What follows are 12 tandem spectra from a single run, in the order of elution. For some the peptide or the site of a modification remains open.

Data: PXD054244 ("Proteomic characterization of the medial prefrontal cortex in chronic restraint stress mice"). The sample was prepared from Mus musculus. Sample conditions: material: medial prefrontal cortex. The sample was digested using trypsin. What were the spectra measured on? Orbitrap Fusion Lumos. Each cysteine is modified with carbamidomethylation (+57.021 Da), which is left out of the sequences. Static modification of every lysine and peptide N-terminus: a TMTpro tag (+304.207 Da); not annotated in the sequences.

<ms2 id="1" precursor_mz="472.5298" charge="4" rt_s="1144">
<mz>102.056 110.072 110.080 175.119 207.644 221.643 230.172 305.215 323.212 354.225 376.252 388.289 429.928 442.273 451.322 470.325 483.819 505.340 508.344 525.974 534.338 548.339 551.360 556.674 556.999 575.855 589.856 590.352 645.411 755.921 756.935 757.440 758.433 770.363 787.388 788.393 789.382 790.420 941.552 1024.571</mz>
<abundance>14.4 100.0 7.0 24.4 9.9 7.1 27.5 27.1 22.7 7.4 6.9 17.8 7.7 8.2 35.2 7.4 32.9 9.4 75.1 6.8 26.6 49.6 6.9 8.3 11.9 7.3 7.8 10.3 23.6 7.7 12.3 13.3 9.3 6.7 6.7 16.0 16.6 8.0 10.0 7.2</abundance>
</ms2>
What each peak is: 102.06 -> Imm-E, 110.07 -> Imm-H, 305.22 -> intact tag, 376.25 -> b1, 451.32 -> y1, 483.82 -> b4(2+), 508.34 -> y2, 548.34 -> b5(2+), 645.41 -> y3
Interpretation: ATGKEM[+15.9949]HGK
Chance of being right: 0.85
Precursor error: +1.9 ppm
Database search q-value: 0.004
Observed mass: 1886.090 Da

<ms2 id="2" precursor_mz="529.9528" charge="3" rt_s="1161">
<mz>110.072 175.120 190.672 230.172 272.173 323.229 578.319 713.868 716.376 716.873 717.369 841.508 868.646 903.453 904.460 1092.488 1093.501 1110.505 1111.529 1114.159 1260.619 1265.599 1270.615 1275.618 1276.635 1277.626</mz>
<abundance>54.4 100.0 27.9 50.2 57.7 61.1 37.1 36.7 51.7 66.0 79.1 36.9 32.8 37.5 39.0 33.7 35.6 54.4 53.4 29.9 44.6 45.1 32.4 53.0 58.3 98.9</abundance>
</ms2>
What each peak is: nothing assigned
Interpretation: none found
Observed mass: 1586.837 Da

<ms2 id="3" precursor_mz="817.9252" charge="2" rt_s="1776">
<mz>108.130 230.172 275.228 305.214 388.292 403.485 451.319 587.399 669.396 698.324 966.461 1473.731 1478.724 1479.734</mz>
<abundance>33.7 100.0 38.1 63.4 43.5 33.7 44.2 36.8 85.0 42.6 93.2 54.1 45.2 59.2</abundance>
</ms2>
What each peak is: 305.21 -> intact tag, 451.32 -> y1, 669.40 -> y3, 966.46 -> b6
Interpretation: SGECIDMSK
Chance of being right: 0.45
Observed mass: 1633.836 Da

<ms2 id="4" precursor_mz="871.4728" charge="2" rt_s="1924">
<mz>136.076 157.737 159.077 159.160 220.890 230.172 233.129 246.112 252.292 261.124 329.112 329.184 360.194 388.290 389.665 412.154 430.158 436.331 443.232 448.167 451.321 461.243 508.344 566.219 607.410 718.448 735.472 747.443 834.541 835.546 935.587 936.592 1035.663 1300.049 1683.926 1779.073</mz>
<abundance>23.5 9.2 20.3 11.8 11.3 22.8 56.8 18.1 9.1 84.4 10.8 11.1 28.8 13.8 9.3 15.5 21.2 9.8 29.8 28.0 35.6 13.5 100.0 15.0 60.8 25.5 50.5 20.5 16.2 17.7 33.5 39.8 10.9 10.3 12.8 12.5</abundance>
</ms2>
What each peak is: nothing assigned
Interpretation: unknown
Observed mass: 1740.931 Da

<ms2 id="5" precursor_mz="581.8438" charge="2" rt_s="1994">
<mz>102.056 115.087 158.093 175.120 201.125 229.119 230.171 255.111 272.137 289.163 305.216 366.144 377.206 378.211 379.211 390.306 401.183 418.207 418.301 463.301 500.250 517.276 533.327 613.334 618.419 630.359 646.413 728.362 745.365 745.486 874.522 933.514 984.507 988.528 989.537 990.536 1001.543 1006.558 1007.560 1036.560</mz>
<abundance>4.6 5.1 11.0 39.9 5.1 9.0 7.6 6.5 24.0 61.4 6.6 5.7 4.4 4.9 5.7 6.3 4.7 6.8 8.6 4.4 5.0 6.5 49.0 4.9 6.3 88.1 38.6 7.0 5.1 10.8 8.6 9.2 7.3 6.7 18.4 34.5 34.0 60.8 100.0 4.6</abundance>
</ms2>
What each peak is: 102.06 -> Imm-E, 158.09 -> y1-NH3, 175.12 -> y1, 201.13 -> int(DI-CO), 229.12 -> int(DI), 272.14 -> y2-NH3, 289.16 -> y2, 305.22 -> intact tag, 390.31 -> a1, 401.18 -> y3-NH3, 418.21 -> y3, 418.30 -> b1, 500.25 -> y4-NH3, 517.28 -> y4, 533.33 -> b2, 613.33 -> y5-NH3, 618.42 -> a3, 630.36 -> y5, 646.41 -> b3, 728.36 -> y6-NH3, 745.49 -> b4, 874.52 -> b5
Interpretation: IDIVENR
Chance of being right: 0.90
Precursor error: +4.5 ppm
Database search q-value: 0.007
Observed mass: 1161.673 Da

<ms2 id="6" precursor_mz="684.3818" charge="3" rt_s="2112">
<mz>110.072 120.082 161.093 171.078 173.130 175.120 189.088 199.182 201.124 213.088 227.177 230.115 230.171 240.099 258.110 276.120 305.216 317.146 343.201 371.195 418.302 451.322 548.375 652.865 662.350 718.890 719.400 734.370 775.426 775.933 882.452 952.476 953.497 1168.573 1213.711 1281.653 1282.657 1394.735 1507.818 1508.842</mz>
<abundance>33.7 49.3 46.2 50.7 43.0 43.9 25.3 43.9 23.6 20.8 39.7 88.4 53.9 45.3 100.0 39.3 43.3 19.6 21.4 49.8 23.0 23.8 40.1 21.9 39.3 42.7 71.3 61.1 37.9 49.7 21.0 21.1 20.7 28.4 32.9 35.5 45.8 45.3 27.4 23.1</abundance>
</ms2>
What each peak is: nothing assigned
Interpretation: unknown
Observed mass: 2050.124 Da

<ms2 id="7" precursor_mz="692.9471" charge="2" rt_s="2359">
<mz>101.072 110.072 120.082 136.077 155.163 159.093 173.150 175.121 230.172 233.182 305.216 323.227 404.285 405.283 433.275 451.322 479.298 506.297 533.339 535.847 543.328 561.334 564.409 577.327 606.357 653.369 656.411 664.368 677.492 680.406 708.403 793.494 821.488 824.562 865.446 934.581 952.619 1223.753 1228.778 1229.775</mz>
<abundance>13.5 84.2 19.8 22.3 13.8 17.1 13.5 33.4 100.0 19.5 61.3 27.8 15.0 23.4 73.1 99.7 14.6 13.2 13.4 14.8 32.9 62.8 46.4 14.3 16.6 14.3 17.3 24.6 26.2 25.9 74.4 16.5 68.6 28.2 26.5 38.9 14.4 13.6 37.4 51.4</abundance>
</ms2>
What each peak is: nothing assigned
Interpretation: unknown
Observed mass: 1383.880 Da

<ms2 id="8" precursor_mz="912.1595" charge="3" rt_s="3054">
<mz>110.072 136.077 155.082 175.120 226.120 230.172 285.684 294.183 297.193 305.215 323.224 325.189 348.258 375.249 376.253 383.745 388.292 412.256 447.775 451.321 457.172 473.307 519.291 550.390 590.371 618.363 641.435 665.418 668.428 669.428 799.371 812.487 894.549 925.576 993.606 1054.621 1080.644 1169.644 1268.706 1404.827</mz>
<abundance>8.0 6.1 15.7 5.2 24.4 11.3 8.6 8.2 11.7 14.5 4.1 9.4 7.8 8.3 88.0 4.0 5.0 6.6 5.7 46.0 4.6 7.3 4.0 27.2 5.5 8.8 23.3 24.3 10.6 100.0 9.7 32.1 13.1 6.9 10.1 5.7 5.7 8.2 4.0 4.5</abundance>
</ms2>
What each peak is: nothing assigned
Interpretation: not identified
Observed mass: 2733.457 Da
Seems to contain ions of: APPVPGAVSGGSGEVDELFDVK, 3+, precursor 912.50. Ions: 451.32 -> y1, 473.31 -> b2, 550.39 -> y2, 665.42 -> y3, 669.43 -> b4, 812.49 -> y4, 993.61 -> b8, 1080.64 -> b9, 1169.64 -> y7, 1268.71 -> y8

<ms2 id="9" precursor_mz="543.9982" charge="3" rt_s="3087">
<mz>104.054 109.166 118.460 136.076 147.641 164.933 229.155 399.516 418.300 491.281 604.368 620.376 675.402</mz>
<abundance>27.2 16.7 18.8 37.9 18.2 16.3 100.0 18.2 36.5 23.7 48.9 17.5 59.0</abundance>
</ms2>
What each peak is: nothing assigned
Interpretation: no reliable match
Observed mass: 1628.973 Da

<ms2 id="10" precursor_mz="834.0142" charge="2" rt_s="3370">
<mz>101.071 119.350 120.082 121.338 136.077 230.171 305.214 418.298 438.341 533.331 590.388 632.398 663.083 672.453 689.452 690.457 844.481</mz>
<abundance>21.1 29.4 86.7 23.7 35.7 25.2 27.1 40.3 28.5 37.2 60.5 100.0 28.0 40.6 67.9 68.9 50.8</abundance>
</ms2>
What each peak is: nothing assigned
Interpretation: no peptide assigned
Observed mass: 1666.014 Da

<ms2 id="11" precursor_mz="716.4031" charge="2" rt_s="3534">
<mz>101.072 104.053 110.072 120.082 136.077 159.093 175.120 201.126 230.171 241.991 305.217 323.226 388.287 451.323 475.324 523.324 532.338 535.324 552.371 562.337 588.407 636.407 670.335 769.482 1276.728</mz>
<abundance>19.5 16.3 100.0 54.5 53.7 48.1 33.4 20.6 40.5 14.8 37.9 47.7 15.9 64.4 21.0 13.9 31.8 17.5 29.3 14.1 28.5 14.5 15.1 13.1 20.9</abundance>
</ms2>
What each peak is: nothing assigned
Interpretation: no peptide assigned
Observed mass: 1430.792 Da

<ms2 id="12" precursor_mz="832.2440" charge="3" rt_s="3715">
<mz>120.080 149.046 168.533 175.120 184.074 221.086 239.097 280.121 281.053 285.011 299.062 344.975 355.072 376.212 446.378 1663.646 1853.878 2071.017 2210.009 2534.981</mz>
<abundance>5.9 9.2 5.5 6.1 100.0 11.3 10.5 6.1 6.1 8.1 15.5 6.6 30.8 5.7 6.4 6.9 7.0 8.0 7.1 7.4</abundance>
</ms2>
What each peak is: nothing assigned
Interpretation: not identified
Observed mass: 2493.710 Da